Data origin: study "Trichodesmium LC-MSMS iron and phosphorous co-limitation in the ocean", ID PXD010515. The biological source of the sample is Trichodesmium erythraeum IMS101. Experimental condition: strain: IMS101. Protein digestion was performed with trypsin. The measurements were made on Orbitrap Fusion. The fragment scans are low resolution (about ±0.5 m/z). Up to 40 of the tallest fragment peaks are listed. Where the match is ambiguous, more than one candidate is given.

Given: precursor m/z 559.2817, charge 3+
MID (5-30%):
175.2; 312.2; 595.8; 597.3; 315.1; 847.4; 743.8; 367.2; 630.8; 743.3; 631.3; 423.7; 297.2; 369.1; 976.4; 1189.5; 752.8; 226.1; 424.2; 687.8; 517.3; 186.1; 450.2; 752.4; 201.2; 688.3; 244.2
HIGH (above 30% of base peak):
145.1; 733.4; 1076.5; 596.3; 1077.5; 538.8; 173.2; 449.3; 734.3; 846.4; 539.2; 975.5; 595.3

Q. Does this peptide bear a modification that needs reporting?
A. None.

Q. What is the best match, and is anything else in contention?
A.
  TAENAITEIHFHHR: 0.99

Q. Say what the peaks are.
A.
y1	175.2
y2	312.2
y3	449.3
y4	596.3
y5	733.4
y5++	367.2
y6	846.4
y6++	423.7
y7	975.5
y8	1076.5
y8++	538.8
y9	1189.5
y9++	595.3
y10++	630.8
y11++	687.8
y12++	752.8
b2	173.2
b5++	244.2
a2	145.1
y12-H2O++ or b13-NH3++	743.3
y3 M+1	450.2
y4 M+1	597.3
y5 M+1	734.3
y6 M+1	847.4
y7 M+1	976.4
y8 M+1	1077.5

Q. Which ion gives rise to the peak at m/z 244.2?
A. Peak m/z 244.2 -> b5++: the first 5 residues (TAENA), charge 2+.